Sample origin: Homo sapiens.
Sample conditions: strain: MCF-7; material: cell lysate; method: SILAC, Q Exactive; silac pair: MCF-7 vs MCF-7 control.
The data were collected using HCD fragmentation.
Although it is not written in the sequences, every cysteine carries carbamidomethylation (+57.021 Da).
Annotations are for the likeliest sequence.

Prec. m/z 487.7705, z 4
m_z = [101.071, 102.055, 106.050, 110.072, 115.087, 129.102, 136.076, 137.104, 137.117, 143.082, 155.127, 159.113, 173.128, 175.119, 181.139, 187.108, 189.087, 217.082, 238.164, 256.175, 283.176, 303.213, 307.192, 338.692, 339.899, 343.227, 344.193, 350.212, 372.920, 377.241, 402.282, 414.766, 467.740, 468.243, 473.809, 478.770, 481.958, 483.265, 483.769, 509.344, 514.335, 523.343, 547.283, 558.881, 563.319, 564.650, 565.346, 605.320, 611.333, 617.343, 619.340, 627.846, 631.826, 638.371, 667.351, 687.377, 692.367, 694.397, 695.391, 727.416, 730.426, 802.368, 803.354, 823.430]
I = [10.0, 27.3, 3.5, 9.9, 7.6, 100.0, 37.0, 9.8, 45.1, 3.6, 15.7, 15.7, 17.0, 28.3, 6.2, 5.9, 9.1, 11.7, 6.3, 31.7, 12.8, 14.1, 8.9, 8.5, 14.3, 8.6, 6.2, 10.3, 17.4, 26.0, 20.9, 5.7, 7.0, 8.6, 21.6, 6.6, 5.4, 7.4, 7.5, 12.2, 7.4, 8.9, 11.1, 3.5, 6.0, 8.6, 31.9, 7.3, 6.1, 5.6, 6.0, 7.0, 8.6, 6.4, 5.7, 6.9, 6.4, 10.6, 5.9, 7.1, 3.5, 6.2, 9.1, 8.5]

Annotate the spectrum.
{"immonium Q": 101.071, "immonium E": 102.055, "immonium Y": 136.076, "y1": 175.119, "y4++": 283.176, "y2": 303.213, "y5-H2O++": 338.692, "y3": 402.282, "y7-NH3++": 467.740, "p-H2O++++": 483.265, "y9++": 547.283, "b11++": 563.319, "y4": 565.346, "y10++": 611.333, "b12-NH3++": 619.340, "b12++": 627.846, "b13++": 692.367, "y5": 694.397, "b7": 727.416, "y6": 823.430}

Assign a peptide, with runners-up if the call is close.
GGKKENLKAAQEEYVKR (almost certain)